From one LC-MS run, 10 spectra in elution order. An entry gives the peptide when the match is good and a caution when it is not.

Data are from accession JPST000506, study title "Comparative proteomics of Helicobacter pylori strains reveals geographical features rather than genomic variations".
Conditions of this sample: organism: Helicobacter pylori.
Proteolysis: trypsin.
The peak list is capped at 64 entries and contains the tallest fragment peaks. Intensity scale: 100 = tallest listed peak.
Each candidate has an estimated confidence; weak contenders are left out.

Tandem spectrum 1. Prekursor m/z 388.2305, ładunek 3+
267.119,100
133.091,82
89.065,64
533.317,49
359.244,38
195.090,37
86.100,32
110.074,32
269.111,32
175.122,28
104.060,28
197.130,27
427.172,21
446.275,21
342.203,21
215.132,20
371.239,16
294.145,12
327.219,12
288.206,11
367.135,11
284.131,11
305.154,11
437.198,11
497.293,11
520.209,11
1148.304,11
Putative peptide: none found

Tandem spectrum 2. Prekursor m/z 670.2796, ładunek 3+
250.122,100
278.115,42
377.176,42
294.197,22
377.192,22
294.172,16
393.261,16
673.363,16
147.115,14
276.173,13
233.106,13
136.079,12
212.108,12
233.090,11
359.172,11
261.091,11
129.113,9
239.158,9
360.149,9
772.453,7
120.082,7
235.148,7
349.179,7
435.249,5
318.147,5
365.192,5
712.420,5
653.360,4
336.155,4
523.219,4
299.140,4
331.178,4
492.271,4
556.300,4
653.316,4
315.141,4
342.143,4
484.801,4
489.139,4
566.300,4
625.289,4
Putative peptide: no reliable match

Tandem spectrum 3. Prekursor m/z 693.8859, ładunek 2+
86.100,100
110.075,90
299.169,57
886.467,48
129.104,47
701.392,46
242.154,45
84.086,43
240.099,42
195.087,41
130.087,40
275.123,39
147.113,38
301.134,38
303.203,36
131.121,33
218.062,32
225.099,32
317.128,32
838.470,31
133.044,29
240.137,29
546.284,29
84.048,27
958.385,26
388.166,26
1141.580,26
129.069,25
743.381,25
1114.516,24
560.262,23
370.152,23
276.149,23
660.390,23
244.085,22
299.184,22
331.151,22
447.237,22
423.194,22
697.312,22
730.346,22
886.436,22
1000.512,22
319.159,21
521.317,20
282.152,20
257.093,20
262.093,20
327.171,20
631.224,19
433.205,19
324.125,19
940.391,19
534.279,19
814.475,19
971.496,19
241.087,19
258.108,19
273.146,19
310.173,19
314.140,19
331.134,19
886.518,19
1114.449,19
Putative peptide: LQGIHHGVELGVK
Estimated confidence: confident
Calculated mass: 1385.7779 Da
Peaks accounted for:
86.100,100 (unknown)
110.075,90 (unknown)
299.169,57 (b3)
886.467,48 (unknown)
129.104,47 (y1-18)
701.392,46 (y7)
242.154,45 (b2)
84.086,43 (unknown)
240.099,42 (unknown)
195.087,41 (unknown)
130.087,40 (y1-17)
275.123,39 (unknown)
147.113,38 (y1)
301.134,38 (unknown)
303.203,36 (y3)
131.121,33 (unknown)
218.062,32 (unknown)
225.099,32 (unknown)
317.128,32 (unknown)
838.470,31 (y8)
133.044,29 (unknown)
240.137,29 (unknown)
546.284,29 (unknown)
84.048,27 (unknown)
958.385,26 (unknown)
388.166,26 (unknown)
1141.580,26 (b11)
129.069,25 (unknown)
743.381,25 (b7)
1114.516,24 (unknown)
560.262,23 (unknown)
370.152,23 (unknown)
276.149,23 (unknown)
660.390,23 (unknown)
244.085,22 (unknown)
299.184,22 (unknown)
331.151,22 (unknown)
447.237,22 (unknown)
423.194,22 (internal HGVE)
697.312,22 (unknown)
730.346,22 (unknown)
886.436,22 (unknown)
1000.512,22 (unknown)
319.159,21 (unknown)
521.317,20 (unknown)
282.152,20 (b3-17)
257.093,20 (unknown)
262.093,20 (unknown)
327.171,20 (unknown)
631.224,19 (unknown)
433.205,19 (unknown)
324.125,19 (unknown)
940.391,19 (unknown)
534.279,19 (b10-17^2)
814.475,19 (unknown)
971.496,19 (b9)
241.087,19 (unknown)
258.108,19 (unknown)
273.146,19 (unknown)
310.173,19 (unknown)
314.140,19 (unknown)
331.134,19 (unknown)
886.518,19 (unknown)
1114.449,19 (unknown)

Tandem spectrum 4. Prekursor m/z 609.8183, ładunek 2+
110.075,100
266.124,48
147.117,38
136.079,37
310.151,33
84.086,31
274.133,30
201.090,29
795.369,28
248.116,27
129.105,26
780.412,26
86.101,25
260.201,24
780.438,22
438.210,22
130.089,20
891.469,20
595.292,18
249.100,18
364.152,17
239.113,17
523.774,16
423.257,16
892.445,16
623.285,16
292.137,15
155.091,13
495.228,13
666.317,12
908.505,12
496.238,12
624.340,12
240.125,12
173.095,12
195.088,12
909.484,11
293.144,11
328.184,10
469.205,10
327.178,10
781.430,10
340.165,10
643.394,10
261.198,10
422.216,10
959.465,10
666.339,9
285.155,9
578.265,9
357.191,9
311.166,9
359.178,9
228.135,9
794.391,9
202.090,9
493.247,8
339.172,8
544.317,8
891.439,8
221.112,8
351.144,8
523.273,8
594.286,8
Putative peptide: KTGHGNSNLYK
Estimated confidence: confident
Calculated mass: 1217.6153 Da
Peaks accounted for:
110.075,100 (unknown)
266.124,48 (unknown)
147.117,38 (y1)
136.079,37 (Imm-Y)
310.151,33 (unknown)
84.086,31 (unknown)
274.133,30 (unknown)
201.090,29 (unknown)
795.369,28 (y7)
248.116,27 (unknown)
129.105,26 (unknown)
780.412,26 (unknown)
86.101,25 (unknown)
260.201,24 (unknown)
780.438,22 (unknown)
438.210,22 (unknown)
130.089,20 (y1-17)
891.469,20 (unknown)
595.292,18 (b6)
249.100,18 (unknown)
364.152,17 (unknown)
239.113,17 (unknown)
523.774,16 (unknown)
423.257,16 (y3)
892.445,16 (b9-17)
623.285,16 (unknown)
292.137,15 (unknown)
155.091,13 (unknown)
495.228,13 (y9^2)
666.317,12 (unknown)
908.505,12 (unknown)
496.238,12 (unknown)
624.340,12 (y5)
240.125,12 (unknown)
173.095,12 (unknown)
195.088,12 (unknown)
909.484,11 (b9)
293.144,11 (y2-17)
328.184,10 (unknown)
469.205,10 (unknown)
327.178,10 (unknown)
781.430,10 (unknown)
340.165,10 (unknown)
643.394,10 (unknown)
261.198,10 (unknown)
422.216,10 (unknown)
959.465,10 (unknown)
666.339,9 (unknown)
285.155,9 (unknown)
578.265,9 (b6-17)
357.191,9 (unknown)
311.166,9 (unknown)
359.178,9 (unknown)
228.135,9 (unknown)
794.391,9 (unknown)
202.090,9 (unknown)
493.247,8 (unknown)
339.172,8 (unknown)
544.317,8 (unknown)
891.439,8 (b9-18)
221.112,8 (unknown)
351.144,8 (unknown)
523.273,8 (unknown)
594.286,8 (unknown)

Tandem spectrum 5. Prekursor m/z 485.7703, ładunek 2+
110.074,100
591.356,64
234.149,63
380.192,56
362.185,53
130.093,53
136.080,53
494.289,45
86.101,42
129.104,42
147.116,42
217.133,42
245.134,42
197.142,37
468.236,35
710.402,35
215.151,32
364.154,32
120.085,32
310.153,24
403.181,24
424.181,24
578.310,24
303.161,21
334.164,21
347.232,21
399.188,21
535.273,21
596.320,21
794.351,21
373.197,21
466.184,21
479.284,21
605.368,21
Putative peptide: EIHPFISK
Estimated confidence: confident
Calculated mass: 969.5284 Da | Taxon: Helicobacter pylori
Peaks accounted for:
110.074,100 (Imm-H)
591.356,64 (y5)
234.149,63 (y2)
380.192,56 (b3)
362.185,53 (b3-18)
130.093,53 (unknown)
136.080,53 (unknown)
494.289,45 (y4)
86.101,42 (unknown)
129.104,42 (y1-18)
147.116,42 (y1)
217.133,42 (unknown)
245.134,42 (unknown)
197.142,37 (unknown)
468.236,35 (unknown)
710.402,35 (y6-18)
215.151,32 (unknown)
364.154,32 (unknown)
120.085,32 (Imm-F)
310.153,24 (unknown)
403.181,24 (unknown)
424.181,24 (unknown)
578.310,24 (unknown)
303.161,21 (unknown)
334.164,21 (unknown)
347.232,21 (y3)
399.188,21 (unknown)
535.273,21 (unknown)
596.320,21 (unknown)
794.351,21 (unknown)
373.197,21 (unknown)
466.184,21 (unknown)
479.284,21 (unknown)
605.368,21 (unknown)

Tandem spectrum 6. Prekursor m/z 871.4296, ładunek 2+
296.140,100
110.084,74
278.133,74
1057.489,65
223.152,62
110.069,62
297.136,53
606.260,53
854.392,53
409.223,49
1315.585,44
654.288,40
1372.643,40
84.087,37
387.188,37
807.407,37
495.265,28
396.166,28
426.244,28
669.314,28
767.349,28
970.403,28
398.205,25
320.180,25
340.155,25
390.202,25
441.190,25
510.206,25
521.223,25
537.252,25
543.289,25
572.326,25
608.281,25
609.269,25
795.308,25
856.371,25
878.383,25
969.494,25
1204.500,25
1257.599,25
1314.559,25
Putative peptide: KLQDSISNHLSDQEK
Estimated confidence: fairly confident
Calculated mass: 1740.8642 Da
Peaks accounted for:
296.140,100 (unknown)
110.084,74 (unknown)
278.133,74 (unknown)
1057.489,65 (y9)
223.152,62 (unknown)
110.069,62 (Imm-H)
297.136,53 (unknown)
606.260,53 (y5)
854.392,53 (unknown)
409.223,49 (unknown)
1315.585,44 (unknown)
654.288,40 (unknown)
1372.643,40 (y12)
84.087,37 (unknown)
387.188,37 (y3-17)
807.407,37 (y14^2)
495.265,28 (unknown)
396.166,28 (unknown)
426.244,28 (unknown)
669.314,28 (unknown)
767.349,28 (unknown)
970.403,28 (unknown)
398.205,25 (unknown)
320.180,25 (unknown)
340.155,25 (unknown)
390.202,25 (unknown)
441.190,25 (unknown)
510.206,25 (unknown)
521.223,25 (unknown)
537.252,25 (unknown)
543.289,25 (unknown)
572.326,25 (b5)
608.281,25 (unknown)
609.269,25 (unknown)
795.308,25 (unknown)
856.371,25 (unknown)
878.383,25 (unknown)
969.494,25 (unknown)
1204.500,25 (unknown)
1257.599,25 (y11)
1314.559,25 (unknown)

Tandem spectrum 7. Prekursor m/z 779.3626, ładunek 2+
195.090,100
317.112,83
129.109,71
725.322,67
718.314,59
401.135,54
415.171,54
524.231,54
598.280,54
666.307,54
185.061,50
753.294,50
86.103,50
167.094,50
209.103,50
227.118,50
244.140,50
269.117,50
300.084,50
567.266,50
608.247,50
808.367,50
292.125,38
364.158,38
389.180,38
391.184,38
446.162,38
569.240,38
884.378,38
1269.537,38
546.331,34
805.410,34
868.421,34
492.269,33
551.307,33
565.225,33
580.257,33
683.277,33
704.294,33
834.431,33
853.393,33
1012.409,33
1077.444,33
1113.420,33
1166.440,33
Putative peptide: SNDELGHMQTAINK
Estimated confidence: fairly confident
Calculated mass: 1556.7253 Da | Taxon: Helicobacter pylori
Peaks accounted for:
195.090,100 (unknown)
317.112,83 (b3)
129.109,71 (unknown)
725.322,67 (a7)
718.314,59 (unknown)
401.135,54 (unknown)
415.171,54 (unknown)
524.231,54 (unknown)
598.280,54 (unknown)
666.307,54 (unknown)
185.061,50 (b2-17)
753.294,50 (b7)
86.103,50 (unknown)
167.094,50 (unknown)
209.103,50 (unknown)
227.118,50 (unknown)
244.140,50 (unknown)
269.117,50 (unknown)
300.084,50 (b3-17)
567.266,50 (unknown)
608.247,50 (unknown)
808.367,50 (unknown)
292.125,38 (unknown)
364.158,38 (unknown)
389.180,38 (unknown)
391.184,38 (unknown)
446.162,38 (b4)
569.240,38 (unknown)
884.378,38 (b8)
1269.537,38 (unknown)
546.331,34 (y5)
805.410,34 (y7)
868.421,34 (unknown)
492.269,33 (unknown)
551.307,33 (unknown)
565.225,33 (unknown)
580.257,33 (unknown)
683.277,33 (unknown)
704.294,33 (unknown)
834.431,33 (unknown)
853.393,33 (unknown)
1012.409,33 (b9)
1077.444,33 (unknown)
1113.420,33 (b10)
1166.440,33 (unknown)

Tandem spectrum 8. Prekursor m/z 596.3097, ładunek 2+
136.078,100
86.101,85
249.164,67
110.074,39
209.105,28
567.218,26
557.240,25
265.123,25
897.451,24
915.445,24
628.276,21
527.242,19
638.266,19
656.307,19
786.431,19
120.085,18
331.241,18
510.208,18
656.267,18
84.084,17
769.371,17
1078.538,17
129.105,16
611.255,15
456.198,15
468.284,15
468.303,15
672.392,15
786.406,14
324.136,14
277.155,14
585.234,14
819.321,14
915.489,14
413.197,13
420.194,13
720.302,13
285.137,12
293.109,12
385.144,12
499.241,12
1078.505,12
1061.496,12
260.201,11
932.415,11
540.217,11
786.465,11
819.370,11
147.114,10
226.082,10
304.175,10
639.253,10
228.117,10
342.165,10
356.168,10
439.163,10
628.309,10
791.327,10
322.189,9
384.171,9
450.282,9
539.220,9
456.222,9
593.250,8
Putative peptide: IYENGFHALK
Estimated confidence: confident
Calculated mass: 1190.6084 Da | Taxon: Helicobacter pylori
Peaks accounted for:
136.078,100 (Imm-Y)
86.101,85 (unknown)
249.164,67 (a2)
110.074,39 (Imm-H)
209.105,28 (unknown)
567.218,26 (unknown)
557.240,25 (unknown)
265.123,25 (unknown)
897.451,24 (y8-18)
915.445,24 (unknown)
628.276,21 (unknown)
527.242,19 (unknown)
638.266,19 (unknown)
656.307,19 (unknown)
786.431,19 (y7)
120.085,18 (unknown)
331.241,18 (y3)
510.208,18 (unknown)
656.267,18 (unknown)
84.084,17 (Imm-K-17)
769.371,17 (y7-17)
1078.538,17 (y9)
129.105,16 (y1-18)
611.255,15 (unknown)
456.198,15 (internal NGFH)
468.284,15 (y4)
468.303,15 (unknown)
672.392,15 (y6)
786.406,14 (unknown)
324.136,14 (unknown)
277.155,14 (b2)
585.234,14 (unknown)
819.321,14 (unknown)
915.489,14 (y8)
413.197,13 (internal GFHA)
420.194,13 (unknown)
720.302,13 (unknown)
285.137,12 (unknown)
293.109,12 (unknown)
385.144,12 (unknown)
499.241,12 (unknown)
1078.505,12 (unknown)
1061.496,12 (y9-17)
260.201,11 (y2)
932.415,11 (b8)
540.217,11 (unknown)
786.465,11 (unknown)
819.370,11 (unknown)
147.114,10 (y1)
226.082,10 (unknown)
304.175,10 (unknown)
639.253,10 (unknown)
228.117,10 (unknown)
342.165,10 (internal GFH)
356.168,10 (unknown)
439.163,10 (unknown)
628.309,10 (unknown)
791.327,10 (unknown)
322.189,9 (internal HAL)
384.171,9 (unknown)
450.282,9 (y4-18)
539.220,9 (unknown)
456.222,9 (unknown)
593.250,8 (unknown)

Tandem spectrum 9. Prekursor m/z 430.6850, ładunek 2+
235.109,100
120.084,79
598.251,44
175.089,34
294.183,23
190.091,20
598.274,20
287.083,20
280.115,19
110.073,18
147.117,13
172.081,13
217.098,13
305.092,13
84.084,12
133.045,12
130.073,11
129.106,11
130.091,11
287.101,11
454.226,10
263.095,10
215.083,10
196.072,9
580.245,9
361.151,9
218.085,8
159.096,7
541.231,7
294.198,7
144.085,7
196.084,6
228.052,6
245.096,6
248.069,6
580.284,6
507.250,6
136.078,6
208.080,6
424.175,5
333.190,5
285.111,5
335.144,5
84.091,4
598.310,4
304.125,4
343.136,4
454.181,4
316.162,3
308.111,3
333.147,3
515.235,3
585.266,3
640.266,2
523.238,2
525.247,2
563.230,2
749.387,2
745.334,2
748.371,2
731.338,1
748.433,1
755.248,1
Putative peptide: DFGSC[+57.0215]FK
Estimated confidence: fairly confident
Calculated mass: 859.3534 Da | Taxon: Helicobacter pylori
Peaks accounted for:
235.109,100 (a2)
120.084,79 (Imm-F)
598.251,44 (unknown)
175.089,34 (unknown)
294.183,23 (y2)
190.091,20 (unknown)
598.274,20 (y5)
287.083,20 (internal GSC[+57.0215]-18)
280.115,19 (internal C[+57.0215]F-28)
110.073,18 (unknown)
147.117,13 (y1)
172.081,13 (unknown)
217.098,13 (unknown)
305.092,13 (internal GSC[+57.0215])
84.084,12 (Imm-K-17)
133.045,12 (Imm-C(cam))
130.073,11 (unknown)
129.106,11 (y1-18)
130.091,11 (y1-17)
287.101,11 (unknown)
454.226,10 (y3)
263.095,10 (b2)
215.083,10 (unknown)
196.072,9 (unknown)
580.245,9 (y5-18)
361.151,9 (unknown)
218.085,8 (unknown)
159.096,7 (unknown)
541.231,7 (y4)
294.198,7 (unknown)
144.085,7 (unknown)
196.084,6 (unknown)
228.052,6 (unknown)
245.096,6 (b2-18)
248.069,6 (internal SC[+57.0215])
580.284,6 (unknown)
507.250,6 (unknown)
136.078,6 (unknown)
208.080,6 (unknown)
424.175,5 (unknown)
333.190,5 (unknown)
285.111,5 (unknown)
335.144,5 (unknown)
84.091,4 (unknown)
598.310,4 (unknown)
304.125,4 (unknown)
343.136,4 (unknown)
454.181,4 (unknown)
316.162,3 (unknown)
308.111,3 (internal C[+57.0215]F)
333.147,3 (unknown)
515.235,3 (unknown)
585.266,3 (unknown)
640.266,2 (unknown)
523.238,2 (y4-18)
525.247,2 (unknown)
563.230,2 (unknown)
749.387,2 (unknown)
745.334,2 (y6)
748.371,2 (unknown)
731.338,1 (unknown)
748.433,1 (unknown)
755.248,1 (unknown)

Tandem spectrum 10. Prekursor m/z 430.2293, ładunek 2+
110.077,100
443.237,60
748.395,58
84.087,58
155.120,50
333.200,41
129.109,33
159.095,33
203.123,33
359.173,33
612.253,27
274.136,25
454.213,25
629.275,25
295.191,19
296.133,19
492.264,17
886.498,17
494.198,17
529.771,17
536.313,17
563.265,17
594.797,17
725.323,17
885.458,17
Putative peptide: unknown